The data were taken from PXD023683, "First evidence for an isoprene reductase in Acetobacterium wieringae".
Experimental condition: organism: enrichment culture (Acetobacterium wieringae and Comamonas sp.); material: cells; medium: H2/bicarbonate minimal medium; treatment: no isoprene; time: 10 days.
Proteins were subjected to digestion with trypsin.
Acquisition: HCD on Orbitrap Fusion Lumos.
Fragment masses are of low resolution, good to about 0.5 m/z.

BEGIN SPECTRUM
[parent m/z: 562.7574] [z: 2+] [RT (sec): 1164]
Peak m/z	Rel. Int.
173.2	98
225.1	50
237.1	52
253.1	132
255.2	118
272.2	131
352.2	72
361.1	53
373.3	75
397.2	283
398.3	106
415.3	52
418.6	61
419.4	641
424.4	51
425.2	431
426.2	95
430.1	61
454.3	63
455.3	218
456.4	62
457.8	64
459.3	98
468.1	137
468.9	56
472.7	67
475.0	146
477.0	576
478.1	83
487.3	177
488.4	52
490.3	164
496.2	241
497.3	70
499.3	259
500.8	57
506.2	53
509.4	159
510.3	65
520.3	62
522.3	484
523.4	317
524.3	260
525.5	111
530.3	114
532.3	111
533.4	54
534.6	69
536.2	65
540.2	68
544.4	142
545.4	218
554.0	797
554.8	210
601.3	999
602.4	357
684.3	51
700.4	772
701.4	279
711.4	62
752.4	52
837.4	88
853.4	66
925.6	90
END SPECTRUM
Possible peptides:
1) GDDHVNNTPR, probability 99%
Mods: none
Theoretical neutral mass: 1123.5006 Da
Bonds covered: 7 of 9
Measured neutral mass: 1123.500 Da
Peaks accounted for:
- 272.2: y2+
- 373.3: y3+
- 487.3: y4+
- 601.3: y5+
- 700.4: y6+
- 837.4: y7+
- 419.4: y7++
- 477.0: y8++
- 173.2: b2+
- 425.2: b4+
- 752.4: b7+
- 853.4: b8+
- 255.2: y2-NH3+
- 506.2: b5-H2O+
- 397.2: a4+
- 496.2: a5+
- 554.0: precursor-H2O++
- 426.2: b4+ M+1
- 488.4: y4+ M+1
- 602.4: y5+ M+1
- 701.4: y6+ M+1